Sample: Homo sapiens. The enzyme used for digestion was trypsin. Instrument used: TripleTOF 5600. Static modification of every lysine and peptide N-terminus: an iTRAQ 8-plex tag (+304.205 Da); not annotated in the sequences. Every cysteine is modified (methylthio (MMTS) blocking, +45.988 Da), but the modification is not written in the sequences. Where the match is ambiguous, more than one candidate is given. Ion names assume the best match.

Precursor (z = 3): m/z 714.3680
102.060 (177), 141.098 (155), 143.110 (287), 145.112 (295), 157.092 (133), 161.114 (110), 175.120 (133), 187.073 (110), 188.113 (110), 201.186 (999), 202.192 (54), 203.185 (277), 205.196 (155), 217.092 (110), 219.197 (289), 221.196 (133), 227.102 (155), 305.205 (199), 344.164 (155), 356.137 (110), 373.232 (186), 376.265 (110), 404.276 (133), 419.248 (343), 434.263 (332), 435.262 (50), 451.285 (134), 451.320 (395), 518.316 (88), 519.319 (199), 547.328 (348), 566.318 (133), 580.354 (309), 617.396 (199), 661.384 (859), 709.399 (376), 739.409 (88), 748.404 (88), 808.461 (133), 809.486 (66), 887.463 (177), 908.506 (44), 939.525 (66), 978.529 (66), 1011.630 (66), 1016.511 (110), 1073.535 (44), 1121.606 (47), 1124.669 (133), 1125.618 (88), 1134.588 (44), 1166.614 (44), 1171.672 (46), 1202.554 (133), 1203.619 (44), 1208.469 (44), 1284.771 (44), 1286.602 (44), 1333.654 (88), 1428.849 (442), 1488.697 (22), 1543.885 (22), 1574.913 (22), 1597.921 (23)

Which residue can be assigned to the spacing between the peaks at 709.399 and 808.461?
A residue mass of 99.068, that of valine (V), matches the observed gap of 99.062.

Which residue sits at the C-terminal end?
Lysine, K.

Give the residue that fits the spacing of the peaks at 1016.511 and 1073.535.
Gap: 57.024 | Match: glycine (G) | Residue mass: 57.021

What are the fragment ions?
y1 +K: 451.320
y2 +E: 580.354
y3 +E: 709.399
y4 +V: 808.461
y5 +M: 939.525
b1 +E: 434.263
b2 +L: 547.328
b3 +N: 661.384
b5 +PE: 887.463
b6 +E: 1016.511
b7 +G: 1073.535
b8 +E: 1202.554

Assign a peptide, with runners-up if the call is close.
ELNPEEGEMVEEK
Match confidence: confident